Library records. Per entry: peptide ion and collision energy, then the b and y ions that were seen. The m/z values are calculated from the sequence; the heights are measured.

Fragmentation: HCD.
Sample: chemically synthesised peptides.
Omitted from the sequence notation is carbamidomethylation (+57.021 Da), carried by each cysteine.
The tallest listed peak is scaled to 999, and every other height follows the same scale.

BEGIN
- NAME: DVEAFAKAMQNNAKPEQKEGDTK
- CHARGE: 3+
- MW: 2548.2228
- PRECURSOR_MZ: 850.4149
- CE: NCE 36
m/z | rel_int | ion
147.113 | 159 | y1
215.103 | 973 | b2
248.160 | 691 | y2
344.145 | 999 | b3
363.187 | 51 | y3
415.182 | 669 | b4
420.209 | 261 | y4
516.254 | 122 | y9 2+
546.263 | 12 | b10 2+
549.251 | 230 | y5
562.251 | 128 | b5
580.301 | 75 | y10 2+
603.285 | 13 | b11 2+
633.288 | 89 | b6
660.306 | 40 | b12 2+
672.841 | 13 | y12 2+
677.346 | 208 | y6
695.825 | 17 | b13 2+
729.863 | 34 | y13 2+
761.383 | 13 | b7
793.892 | 32 | y14 2+
805.405 | 125 | y7
808.398 | 21 | b15 2+
832.420 | 134 | b8
859.412 | 101 | y15 2+
894.931 | 203 | y16 2+
934.448 | 64 | y8
958.978 | 128 | y17 2+
963.460 | 52 | b9
994.497 | 128 | y18 2+
1031.500 | 958 | y9
1068.031 | 87 | y19 2+
1091.519 | 34 | b10
1103.550 | 74 | y20 2+
1151.542 | 29 | b21 2+
1159.595 | 135 | y10
1168.071 | 56 | y21 2+
1230.632 | 43 | y11
1344.675 | 21 | y12
END

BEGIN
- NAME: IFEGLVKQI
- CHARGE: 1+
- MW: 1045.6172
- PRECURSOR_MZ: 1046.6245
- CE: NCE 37
m/z | rel_int | ion
260.160 | 228 | y2
261.160 | 766 | b2
388.255 | 429 | y3
390.202 | 155 | b3
447.224 | 999 | b4
560.308 | 168 | b5
END

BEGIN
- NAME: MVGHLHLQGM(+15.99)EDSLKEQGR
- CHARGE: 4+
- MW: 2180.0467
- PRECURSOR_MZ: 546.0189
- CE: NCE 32
m/z | rel_int | ion
175.119 | 21 | y1
231.116 | 190 | b2
232.140 | 55 | y2
288.138 | 16 | b3
309.172 | 161 | y5 2+
338.173 | 65 | b6 2+
360.199 | 186 | y3
365.714 | 48 | y6 2+
394.715 | 20 | b7 2+
409.230 | 288 | y7 2+
425.197 | 32 | b4
458.745 | 36 | b8 2+
466.743 | 112 | y8 2+
487.255 | 22 | b9 2+
489.242 | 480 | y4
502.912 | 21 | y13 3+
531.265 | 55 | y9 2+
538.281 | 41 | b5
548.598 | 65 | y14 3+
560.773 | 26 | b10 2+
586.293 | 89 | y15 3+
604.782 | 38 | y10 2+
617.337 | 352 | y5
625.294 | 31 | b11 2+
631.979 | 107 | y16 3+
633.293 | 267 | y11 2+
650.987 | 999 | y17 3+
675.340 | 122 | b6
682.808 | 52 | b12 2+
684.009 | 423 | y18 3+
697.322 | 125 | y12 2+
726.324 | 39 | b13 2+
730.421 | 69 | y6
753.865 | 158 | y13 2+
782.866 | 11 | b14 2+
788.424 | 38 | b7
817.453 | 107 | y7
822.394 | 279 | y14 2+
878.936 | 118 | y15 2+
916.482 | 28 | b8
932.480 | 62 | y8
1061.522 | 44 | y9
1265.579 | 28 | y11
1393.638 | 15 | y12
END

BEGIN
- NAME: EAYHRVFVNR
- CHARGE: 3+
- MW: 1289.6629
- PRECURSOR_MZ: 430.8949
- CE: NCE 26
m/z | rel_int | ion
175.119 | 73 | y1
201.087 | 58 | b2
268.153 | 11 | y4 2+
289.162 | 60 | y2
329.159 | 9 | b5 2+
378.693 | 8 | b6 2+
388.230 | 243 | y3
395.738 | 621 | y6 2+
452.227 | 14 | b7 2+
464.267 | 984 | y7 2+
535.299 | 263 | y4
545.799 | 999 | y8 2+
558.783 | 40 | b9 2+
581.317 | 310 | y9 2+
634.367 | 127 | y5
END

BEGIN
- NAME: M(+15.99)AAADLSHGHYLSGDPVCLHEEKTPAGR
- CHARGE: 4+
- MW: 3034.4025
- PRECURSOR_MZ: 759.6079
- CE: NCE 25
m/z | rel_int | ion
175.119 | 85 | y1
219.080 | 676 | b2
290.117 | 363 | b3
361.154 | 105 | b4
400.230 | 142 | y4
476.181 | 65 | b5
501.278 | 73 | y5
504.222 | 126 | b10 2+
512.762 | 106 | y9 2+
585.753 | 189 | b11 2+
642.296 | 141 | b12 2+
649.320 | 63 | y11 2+
714.322 | 67 | b14 2+
741.692 | 102 | y20 3+
747.380 | 999 | y13 2+
758.416 | 162 | y7
771.836 | 154 | b15 2+
804.894 | 69 | y14 2+
816.389 | 126 | y22 3+
833.404 | 272 | y15 2+
854.084 | 253 | y23 3+
876.920 | 424 | y16 2+
879.400 | 74 | b24 3+
887.458 | 143 | y8
892.426 | 377 | y24 3+
916.105 | 679 | y25 3+
933.462 | 425 | y17 2+
939.784 | 859 | y26 3+
963.463 | 239 | y27 3+
1007.436 | 97 | b10
1014.994 | 154 | y18 2+
1024.517 | 156 | y9
END

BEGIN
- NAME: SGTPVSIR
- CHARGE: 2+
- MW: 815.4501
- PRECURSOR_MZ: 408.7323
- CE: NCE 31
m/z | rel_int | ion
145.061 | 67 | b2
175.119 | 86 | y1
246.108 | 98 | b3
286.182 | 633 | y5 2+
288.203 | 27 | y2
336.706 | 35 | y6 2+
375.235 | 368 | y3
474.303 | 363 | y4
571.356 | 999 | y5
672.404 | 28 | y6
729.425 | 21 | y7
END

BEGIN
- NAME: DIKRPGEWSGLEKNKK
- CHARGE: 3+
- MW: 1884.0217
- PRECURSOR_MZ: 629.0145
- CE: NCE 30
m/z | rel_int | ion
147.113 | 419 | y1
229.118 | 611 | b2
259.176 | 34 | y4 2+
275.208 | 139 | y2
389.251 | 73 | y3
398.719 | 36 | b7 2+
408.751 | 97 | y7 2+
452.267 | 93 | y8 2+
491.759 | 103 | b8 2+
513.314 | 80 | b4
517.346 | 119 | y4
535.275 | 67 | b9 2+
545.306 | 109 | y9 2+
563.786 | 77 | b10 2+
620.328 | 279 | b11 2+
646.388 | 145 | y5
684.849 | 100 | b12 2+
686.865 | 85 | y12 2+
748.896 | 57 | b13 2+
759.472 | 31 | y6
764.915 | 154 | y13 2+
796.431 | 161 | b7
805.918 | 122 | b14 2+
816.494 | 258 | y7
828.963 | 999 | y14 2+
869.965 | 242 | b15 2+
903.526 | 182 | y8
982.510 | 45 | b8
1126.564 | 48 | b10
END

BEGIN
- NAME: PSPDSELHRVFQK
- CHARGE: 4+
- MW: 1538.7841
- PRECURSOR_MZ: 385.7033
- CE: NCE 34
m/z | rel_int | ion
147.113 | 786 | y1
185.092 | 999 | b2
275.171 | 95 | y2
282.145 | 74 | b3
397.172 | 173 | b4
407.738 | 340 | y6 2+
422.240 | 200 | y3
464.280 | 305 | y7 2+
572.317 | 172 | y9 2+
629.831 | 229 | y10 2+
677.409 | 256 | y5
END

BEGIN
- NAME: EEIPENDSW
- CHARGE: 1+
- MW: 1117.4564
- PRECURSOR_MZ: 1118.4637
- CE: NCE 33
m/z | rel_int | ion
205.097 | 115 | y1
259.092 | 358 | b2
292.129 | 259 | y2
372.177 | 39 | b3
407.156 | 33 | y3
469.229 | 12 | b4
521.199 | 93 | y4
650.242 | 33 | y5
747.294 | 999 | y6
860.378 | 78 | y7
END

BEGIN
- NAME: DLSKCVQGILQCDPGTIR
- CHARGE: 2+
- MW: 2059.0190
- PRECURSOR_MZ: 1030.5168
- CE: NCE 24
m/z | rel_int | ion
175.119 | 42 | y1
543.325 | 999 | y5
604.276 | 16 | b5
658.352 | 18 | y6
703.344 | 52 | b6
818.383 | 76 | y7
831.403 | 66 | b7
872.945 | 69 | y15 2+
916.461 | 82 | y16 2+
946.441 | 101 | y8
973.003 | 111 | y17 2+
1001.508 | 94 | b9
1059.525 | 148 | y9
1114.593 | 20 | b10
1172.609 | 14 | y10
1229.631 | 122 | y11
1242.651 | 17 | b11
1357.689 | 65 | y12
1402.682 | 19 | b12
1456.758 | 19 | y13
1517.709 | 341 | b13
1616.788 | 21 | y14
END

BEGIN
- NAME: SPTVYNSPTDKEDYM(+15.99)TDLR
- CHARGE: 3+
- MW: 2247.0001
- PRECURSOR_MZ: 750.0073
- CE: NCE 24
m/z | rel_int | ion
175.119 | 8 | y1
185.092 | 57 | b2
286.140 | 49 | b3
288.203 | 137 | y2
326.160 | 3 | y5 2+
385.208 | 60 | b4
403.230 | 3 | y3
407.692 | 6 | y6 2+
504.278 | 17 | y4
548.271 | 26 | b5
593.774 | 15 | y9 2+
651.313 | 24 | y5
660.309 | 11 | b12 2+
662.314 | 16 | b6
701.811 | 3 | y11 2+
717.823 | 18 | b13 2+
749.346 | 12 | b7
750.338 | 999 | y12 2+
793.854 | 73 | y13 2+
799.354 | 4 | b14 2+
814.376 | 20 | y6
850.875 | 108 | y14 2+
872.872 | 5 | b15 2+
923.396 | 16 | b16 2+
929.403 | 21 | y7
932.407 | 306 | y15 2+
947.447 | 4 | b9
980.909 | 33 | b17 2+
981.941 | 96 | y16 2+
1032.465 | 101 | y17 2+
1058.446 | 14 | y8
1062.474 | 7 | b10
1080.991 | 4 | y18 2+
1186.541 | 4 | y9
END